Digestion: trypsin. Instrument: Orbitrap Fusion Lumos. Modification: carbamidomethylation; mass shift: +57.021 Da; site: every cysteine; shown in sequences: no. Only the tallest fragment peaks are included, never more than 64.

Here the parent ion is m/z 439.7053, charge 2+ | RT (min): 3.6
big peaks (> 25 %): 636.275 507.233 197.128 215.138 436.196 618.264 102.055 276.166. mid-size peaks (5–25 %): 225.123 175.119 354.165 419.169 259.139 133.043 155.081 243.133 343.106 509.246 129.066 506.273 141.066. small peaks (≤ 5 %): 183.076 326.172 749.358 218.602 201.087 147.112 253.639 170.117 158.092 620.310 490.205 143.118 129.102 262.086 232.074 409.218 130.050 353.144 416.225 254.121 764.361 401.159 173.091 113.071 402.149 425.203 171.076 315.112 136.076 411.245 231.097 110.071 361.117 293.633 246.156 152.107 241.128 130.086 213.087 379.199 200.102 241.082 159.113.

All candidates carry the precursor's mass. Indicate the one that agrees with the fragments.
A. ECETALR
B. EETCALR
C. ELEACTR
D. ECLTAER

Option C. Matched b and y ions: 2 for A, 3 for B, 8 for C and 2 for D.

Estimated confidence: 0.99
Fragment ions: [(102.055, "a1"), (133.043, "immonium C(cam)"), (158.092, "y1-NH3"), (173.091, "int EA-CO"), (175.119, "y1"), (183.076, "int EA-H2O"), (201.087, "int EA"), (215.138, "a2"), (225.123, "b2-H2O"), (232.074, "int AC"), (243.133, "b2"), (254.121, "y4^2"), (259.139, "y2-NH3"), (262.086, "int CT"), (276.166, "y2"), (343.106, "int EAC-H2O"), (354.165, "b3-H2O"), (361.117, "int EAC"), (419.169, "y3-NH3"), (425.203, "b4-H2O"), (436.196, "y3"), (490.205, "y4-NH3"), (507.233, "y4"), (618.264, "y5-H2O"), (636.275, "y5"), (749.358, "y6")]